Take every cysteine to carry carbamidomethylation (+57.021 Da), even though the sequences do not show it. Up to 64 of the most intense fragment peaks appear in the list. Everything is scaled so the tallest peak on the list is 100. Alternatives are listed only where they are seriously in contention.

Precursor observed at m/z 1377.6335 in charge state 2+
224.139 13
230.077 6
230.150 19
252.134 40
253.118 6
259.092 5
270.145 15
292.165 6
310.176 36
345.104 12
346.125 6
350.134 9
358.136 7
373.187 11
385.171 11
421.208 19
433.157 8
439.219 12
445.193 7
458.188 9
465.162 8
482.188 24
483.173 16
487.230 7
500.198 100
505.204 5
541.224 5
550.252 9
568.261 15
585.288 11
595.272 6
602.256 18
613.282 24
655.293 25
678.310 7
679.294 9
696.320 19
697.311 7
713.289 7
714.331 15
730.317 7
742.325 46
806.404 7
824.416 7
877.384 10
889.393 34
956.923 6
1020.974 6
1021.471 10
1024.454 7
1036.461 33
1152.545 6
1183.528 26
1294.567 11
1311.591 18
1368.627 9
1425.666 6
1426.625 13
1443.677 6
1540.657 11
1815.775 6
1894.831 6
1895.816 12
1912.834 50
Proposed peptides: {"(ac)-LNDDLTKPFQNDQFFFSSEEYK": "85%", "something unlisted": "15%"}
Mods: acetylation on the N-terminus
Chemical formula: C126H176N28O42
Theoretical neutral mass: 2753.2497 Da
Bond coverage: 18 of 21
Source protein: Hypothetical lipoprotein (Fjoh_0823, A5FLQ8)
Position in protein: 182-203
Taxon: Flavobacterium johnsoniae
Neutral mass: 2753.252 Da
Marked peaks: 230.08: internal-ND, 230.15: internal-TK, 252.13: b2-H2O, 253.12: b2-NH3, 259.09: internal-EE, 270.15: b2, 292.17: y2-H2O, 310.18: y2, 345.10: internal-NDD, 346.13: internal-SEE, 358.14: internal-QND, 373.19: internal-PFQ, 385.17: b3, 421.21: y3-H2O, 433.16: internal-SSEE, 439.22: y3, 445.19: internal-DDLT, 458.19: internal-NDDL, 482.19: b4-H2O, 483.17: b4-NH3, 487.23: internal-PFQN, 500.20: b4, 505.20: internal-FQND, 550.25: y4-H2O, 568.26: y4, 585.29: a5, 595.27: b5-H2O, 602.26: internal-PFQND, 613.28: b5, 655.29: y5, 696.32: b6-H2O, 714.33: b6, 730.32: internal-PFQNDQ, 742.33: y6, 824.42: b7-H2O, 889.39: y7, 956.92: y15²⁺, 1020.97: y16²⁺, 1021.47: y16²⁺ M+1, 1036.46: y8, 1183.53: y9, 1294.57: y10-NH3, 1311.59: y10, 1368.63: p-H2O²⁺, 1425.67: b12-H2O, 1426.63: y11, 1443.68: b12, 1540.66: y12, 1815.78: y14, 1894.83: y15-H2O, 1895.82: y15-NH3, 1912.83: y15

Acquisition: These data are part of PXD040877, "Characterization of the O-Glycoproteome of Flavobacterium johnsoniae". The biological source of the sample is Flavobacterium johnsoniae UW101. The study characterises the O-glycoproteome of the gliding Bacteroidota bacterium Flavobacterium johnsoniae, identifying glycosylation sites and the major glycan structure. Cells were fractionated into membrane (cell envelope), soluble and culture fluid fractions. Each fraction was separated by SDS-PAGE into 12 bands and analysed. Conditions of this sample: strain: UW101; extract: SDS-PAGE gel bands, trypsin digest. The proteins underwent trypsin digestion. Spectra from Orbitrap Fusion Lumos.